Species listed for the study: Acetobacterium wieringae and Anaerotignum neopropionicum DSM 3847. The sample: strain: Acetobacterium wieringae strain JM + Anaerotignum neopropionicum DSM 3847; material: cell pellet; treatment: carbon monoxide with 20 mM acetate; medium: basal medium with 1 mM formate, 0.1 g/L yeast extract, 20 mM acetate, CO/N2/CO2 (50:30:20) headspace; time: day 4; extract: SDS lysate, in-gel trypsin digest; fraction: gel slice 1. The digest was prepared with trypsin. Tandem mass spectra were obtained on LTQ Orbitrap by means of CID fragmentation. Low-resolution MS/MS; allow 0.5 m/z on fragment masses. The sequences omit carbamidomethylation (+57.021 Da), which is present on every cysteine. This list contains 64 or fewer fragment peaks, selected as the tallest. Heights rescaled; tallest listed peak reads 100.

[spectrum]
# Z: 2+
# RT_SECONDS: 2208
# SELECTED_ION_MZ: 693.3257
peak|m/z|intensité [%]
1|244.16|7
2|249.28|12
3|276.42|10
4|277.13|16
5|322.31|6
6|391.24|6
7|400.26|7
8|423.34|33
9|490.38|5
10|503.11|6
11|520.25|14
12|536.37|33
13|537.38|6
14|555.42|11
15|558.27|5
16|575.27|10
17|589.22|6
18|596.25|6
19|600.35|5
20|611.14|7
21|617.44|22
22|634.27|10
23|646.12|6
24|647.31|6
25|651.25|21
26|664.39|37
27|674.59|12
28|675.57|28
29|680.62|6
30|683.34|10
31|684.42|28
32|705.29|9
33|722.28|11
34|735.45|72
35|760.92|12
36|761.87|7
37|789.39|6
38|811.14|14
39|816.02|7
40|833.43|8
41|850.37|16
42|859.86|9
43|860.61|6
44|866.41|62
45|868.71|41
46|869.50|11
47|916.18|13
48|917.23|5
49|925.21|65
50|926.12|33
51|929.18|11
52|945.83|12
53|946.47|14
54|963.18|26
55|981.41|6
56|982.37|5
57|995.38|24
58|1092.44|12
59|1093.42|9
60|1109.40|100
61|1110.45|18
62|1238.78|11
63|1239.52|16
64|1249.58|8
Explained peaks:
y9 1109.40
y6 735.45
y7 866.41
y5 664.39
y3 423.34
y4 536.37
precursor-H2O++ 684.42
y8 995.38
b5 651.25
b10 1239.52
b7 850.37
b2 277.13
b4 520.25
b8-NH3 946.47
b9-H2O 1092.44
a2 249.28
b6 722.28
y9++ 555.42
b5-NH3 634.27
b9-H2O isotope 1093.42
b6-NH3 705.29
b3 391.24
y4 isotope 537.38
b4-NH3 503.11
Possible identities:
#1 FENEMAQIFEK	0.99
Modified residues: none
Calculated mass: 1384.6333 Da
Precursor mass error: +2.6 ppm
Intensity explained: 54%
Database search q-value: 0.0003
Order not fixed by the main ion series: F1-E2, F9-E10